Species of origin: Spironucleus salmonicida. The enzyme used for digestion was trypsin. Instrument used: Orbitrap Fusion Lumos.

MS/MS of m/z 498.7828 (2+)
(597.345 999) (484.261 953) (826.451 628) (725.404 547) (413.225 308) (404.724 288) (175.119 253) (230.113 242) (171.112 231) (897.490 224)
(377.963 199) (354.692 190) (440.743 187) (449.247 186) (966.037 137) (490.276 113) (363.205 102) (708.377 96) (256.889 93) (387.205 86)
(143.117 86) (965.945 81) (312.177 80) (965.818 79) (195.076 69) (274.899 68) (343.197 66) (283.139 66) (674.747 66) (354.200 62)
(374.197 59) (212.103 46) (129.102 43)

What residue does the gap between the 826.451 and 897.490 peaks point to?
A residue mass of 71.037, that of alanine (A), matches the observed gap of 71.039.

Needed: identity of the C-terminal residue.
Arginine, written R.

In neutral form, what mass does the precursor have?
995.551 Da, calculated as (m/z − 1.00728) × 2.

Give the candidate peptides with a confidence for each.
VATQLATHR (0.99)

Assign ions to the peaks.
143.117 a(2), 171.112 b(2), 175.119 y(1), 212.103 int. TQ-H2O, 230.113 int. TQ, 312.177 y(2), 343.197 int. TQL, 354.200 y(6)-H2O++, 354.692 y(6)-NH3++, 363.205 y(6)++, 404.724 y(7)-H2O++, 413.225 y(3), 449.247 y(8)++, 484.261 y(4), 597.345 y(5), 708.377 y(6)-NH3, 725.404 y(6), 826.451 y(7), 897.490 y(8)